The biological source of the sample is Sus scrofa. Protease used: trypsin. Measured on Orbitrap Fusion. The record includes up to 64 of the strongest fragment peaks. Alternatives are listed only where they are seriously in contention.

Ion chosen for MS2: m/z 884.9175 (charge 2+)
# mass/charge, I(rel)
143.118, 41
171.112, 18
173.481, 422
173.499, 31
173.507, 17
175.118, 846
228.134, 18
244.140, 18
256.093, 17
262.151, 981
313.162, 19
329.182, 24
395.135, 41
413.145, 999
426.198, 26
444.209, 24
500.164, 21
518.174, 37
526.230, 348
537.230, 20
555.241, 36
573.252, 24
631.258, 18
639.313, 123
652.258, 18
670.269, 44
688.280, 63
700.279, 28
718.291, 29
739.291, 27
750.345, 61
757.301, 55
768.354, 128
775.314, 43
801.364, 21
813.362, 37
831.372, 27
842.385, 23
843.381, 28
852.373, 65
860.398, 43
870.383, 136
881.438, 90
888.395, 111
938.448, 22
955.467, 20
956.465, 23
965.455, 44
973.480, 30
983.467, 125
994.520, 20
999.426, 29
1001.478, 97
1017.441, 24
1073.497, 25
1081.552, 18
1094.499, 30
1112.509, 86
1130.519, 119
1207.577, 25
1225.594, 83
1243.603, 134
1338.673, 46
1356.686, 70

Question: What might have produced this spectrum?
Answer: GLGTDEDSLIEIIC(+47.98)SR
Assignment confidence: 90%

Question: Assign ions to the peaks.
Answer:
* 143.118 = a2
* 171.112 = b2
* 175.118 = y1
* 228.134 = b3
* 244.140 = y2-H2O
* 262.151 = y2
* 329.182 = b4
* 395.135 = y3-H2O
* 413.145 = y3
* 426.198 = b5-H2O
* 444.209 = b5
* 526.230 = y4
* 555.241 = b6-H2O
* 573.252 = b6
* 639.313 = y5
* 670.269 = b7-H2O
* 688.280 = b7
* 750.345 = y6-H2O
* 757.301 = b8-H2O
* 768.354 = y6
* 775.314 = b8
* 860.398 = a9
* 870.383 = b9-H2O
* 881.438 = y7
* 888.395 = b9
* 973.480 = a10
* 983.467 = b10-H2O
* 994.520 = y8
* 1001.478 = b10
* 1081.552 = y9
* 1112.509 = b11-H2O
* 1130.519 = b11
* 1225.594 = b12-H2O
* 1243.603 = b12
* 1338.673 = b13-H2O
* 1356.686 = b13

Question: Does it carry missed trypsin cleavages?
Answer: No, none.

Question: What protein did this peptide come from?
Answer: Annexin A2 (ANXA2, P19620), residues 120 to 135 (shared; other genes: 1).

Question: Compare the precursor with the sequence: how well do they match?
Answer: With a calculated m/z of 884.9171, the error comes to +0.4 ppm.